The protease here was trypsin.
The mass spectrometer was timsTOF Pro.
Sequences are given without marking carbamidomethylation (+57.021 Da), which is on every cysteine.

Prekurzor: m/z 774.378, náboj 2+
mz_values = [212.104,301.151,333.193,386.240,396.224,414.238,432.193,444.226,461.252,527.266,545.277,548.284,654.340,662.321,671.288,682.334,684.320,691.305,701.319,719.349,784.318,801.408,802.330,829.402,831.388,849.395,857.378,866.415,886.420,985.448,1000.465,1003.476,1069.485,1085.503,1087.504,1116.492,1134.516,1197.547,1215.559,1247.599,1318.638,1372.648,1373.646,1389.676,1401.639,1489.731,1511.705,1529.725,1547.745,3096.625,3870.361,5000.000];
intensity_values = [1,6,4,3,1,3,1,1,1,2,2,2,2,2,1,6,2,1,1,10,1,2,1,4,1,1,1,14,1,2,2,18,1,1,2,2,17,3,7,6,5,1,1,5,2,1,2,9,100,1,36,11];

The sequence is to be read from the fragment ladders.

At charge 2+, a precursor m/z of 774.378 gives a neutral mass of 1546.741 Da.

y series from the C-terminal end, starting value H2O + H+ (19.018):
y2 333.193: +314.175 = a gap that fits K + W (order open)
y3 461.252: +128.059 = Q
y4 548.284: +87.032 = S
y5 662.321: +114.037 = N
y6 719.349: +57.028 = G
y7 866.415: +147.066 = F
y8 1003.476: +137.061 = H
y9 1134.516: +131.040 = M
y10 1247.599: +113.083 = L/I
y11 1318.638: +71.039 = A
y12 1389.676: +71.038 = A
Gap between the last y ion and the whole peptide (MH+): 158.07 = a gap that fits A + S, or G + T (order open)

The b series goes from the N-terminus, and its starting value is a proton (1.007):
b(n) 301.151: +300.144 = an unread stretch
b(n) 414.238: +113.087 = L/I
b(n) 545.277: +131.039 = M
b(n) 682.334: +137.057 = H
b(n) 829.402: +147.068 = F
b(n) 886.420: +57.018 = G
b(n) 1000.465: +114.045 = N
b(n) 1087.504: +87.039 = S
b(n) 1215.559: +128.055 = Q
b(n) 1401.639: +186.080 = W
From the final b ion to the whole peptide (MH+ minus water): 128.10 = K

That gives {158.07}AALMHFGNSQWK; these steps do not settle the rest. Leu and Ile weigh the same, so both are written L.

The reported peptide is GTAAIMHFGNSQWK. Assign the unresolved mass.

Gap 158.07 -> GT (158.069)
The whole peptide comes to 1546.735 Da, against 1546.741 measured.

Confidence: 99%
Peak identities:
ion	m/z
b3-H2O	212.10
b4	301.15
y2	333.19
a5	386.24
b5-H2O	396.22
b5	414.24
y3-NH3	444.23
y3	461.25
b6-H2O	527.27
b6	545.28
y4	548.28
a7	654.34
y5	662.32
b7	682.33
b13++	701.32
y6	719.35
a8	801.41
b8	829.40
y7-NH3	849.40
y7	866.42
b9	886.42
b10	1000.47
y8	1003.48
b11-H2O	1069.49
b11	1087.50
y9	1134.52
b12-H2O	1197.55
b12	1215.56
y10	1247.60
y11	1318.64
y12-NH3	1372.65
a13	1373.65
y12	1389.68
b13	1401.64
precursor	1547.75